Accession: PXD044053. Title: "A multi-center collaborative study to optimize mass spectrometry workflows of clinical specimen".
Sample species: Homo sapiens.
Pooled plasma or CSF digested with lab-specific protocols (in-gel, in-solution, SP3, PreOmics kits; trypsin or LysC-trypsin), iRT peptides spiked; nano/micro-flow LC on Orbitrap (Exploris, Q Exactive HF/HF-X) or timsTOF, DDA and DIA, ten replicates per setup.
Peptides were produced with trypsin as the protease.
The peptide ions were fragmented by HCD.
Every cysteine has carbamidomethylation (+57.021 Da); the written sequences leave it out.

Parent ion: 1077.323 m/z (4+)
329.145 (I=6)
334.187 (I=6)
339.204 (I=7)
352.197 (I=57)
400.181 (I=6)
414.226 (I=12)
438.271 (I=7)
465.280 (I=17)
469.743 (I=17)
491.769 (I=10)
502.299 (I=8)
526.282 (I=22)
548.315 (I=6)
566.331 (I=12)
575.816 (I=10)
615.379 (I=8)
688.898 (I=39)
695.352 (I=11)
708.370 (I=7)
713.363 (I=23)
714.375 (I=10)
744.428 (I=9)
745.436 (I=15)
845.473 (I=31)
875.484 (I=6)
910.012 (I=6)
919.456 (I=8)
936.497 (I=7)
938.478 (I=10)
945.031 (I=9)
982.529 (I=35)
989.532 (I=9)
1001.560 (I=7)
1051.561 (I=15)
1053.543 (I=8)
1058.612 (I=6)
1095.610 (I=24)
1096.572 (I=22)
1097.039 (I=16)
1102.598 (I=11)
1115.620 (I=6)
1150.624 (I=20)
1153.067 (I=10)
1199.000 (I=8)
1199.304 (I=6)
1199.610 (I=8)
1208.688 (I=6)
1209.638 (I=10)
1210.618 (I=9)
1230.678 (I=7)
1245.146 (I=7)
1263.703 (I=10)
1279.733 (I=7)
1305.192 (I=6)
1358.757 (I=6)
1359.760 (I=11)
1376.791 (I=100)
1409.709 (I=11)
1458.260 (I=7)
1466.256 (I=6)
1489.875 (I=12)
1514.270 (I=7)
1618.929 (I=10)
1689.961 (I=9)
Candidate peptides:
1) TIHLTM[Oxidation]PQLVLQGSYDLQDLLAQAELPAILHTELNLQK and a sodium ion in place of a proton (+21.982 Da), position not fixed by the fragments: 0.90
Protein match: Angiotensinogen (AGT, P01019)
Species: Homo sapiens
Labelled peaks: 329.145 internal QAE; 334.187 b3-H2O; 339.204 internal PQL; 352.197 b3; 400.181 internal AQAE; 438.271 internal PQLV; 465.280 b4; 469.743 b8(2+); 491.769 y8(2+); 502.299 y4; 526.282 b9(2+); 548.315 y9(2+); 566.331 b5; 575.816 b10(2+); 615.379 y5; 688.898 y12(2+); 695.352 b6-H2O; 713.363 b6; 744.428 y6; 745.436 y13(2+); 845.473 y7; 936.497 y17-NH3(2+); 938.478 b8; 945.031 y17(2+); 982.529 y8; 989.532 y35(4+); 1001.560 y18(2+); 1051.561 b9; 1095.610 y9; 1115.620 y20(2+); 1150.624 b10; 1153.067 b20(2+); 1208.688 y10; 1209.638 b21(2+); 1245.146 b22(2+); 1263.703 b11; 1279.733 y11; 1358.757 y12-H2O; 1359.760 y12-NH3; 1376.791 y12; 1458.260 y26(2+); 1489.875 y13; 1514.270 b27(2+); 1618.929 y14; 1689.961 y15